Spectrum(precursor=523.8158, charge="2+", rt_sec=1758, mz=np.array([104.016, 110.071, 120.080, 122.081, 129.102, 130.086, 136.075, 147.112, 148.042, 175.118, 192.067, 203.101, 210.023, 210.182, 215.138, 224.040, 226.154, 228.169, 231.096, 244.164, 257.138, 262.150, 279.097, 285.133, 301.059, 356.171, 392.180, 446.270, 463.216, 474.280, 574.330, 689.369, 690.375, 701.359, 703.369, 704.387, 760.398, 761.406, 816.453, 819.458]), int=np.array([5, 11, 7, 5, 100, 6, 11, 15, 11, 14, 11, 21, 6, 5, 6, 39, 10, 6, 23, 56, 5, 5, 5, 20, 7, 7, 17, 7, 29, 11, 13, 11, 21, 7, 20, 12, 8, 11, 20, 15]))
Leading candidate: VKDYIAIPK (prob. 0.99)
Modified residues: none | Theoretical neutral mass: 1045.6172 Da | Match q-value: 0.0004 | Observed mass: 1045.617 Da
Peak annotations: 147.11 [y1]; 244.16 [y2]; 819.46 [y7]; 474.28 [y8^2+]; 228.17 [b2]; 690.38 [b6]; 129.10 [y1-H2O]; 130.09 [y1-NH3]; 226.15 [y2-H2O]; 392.18 [DYI internal]; 463.22 [DYIA internal]; 136.08 [imm(Y)]

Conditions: The protease here was trypsin. Recorded on Q Exactive HF.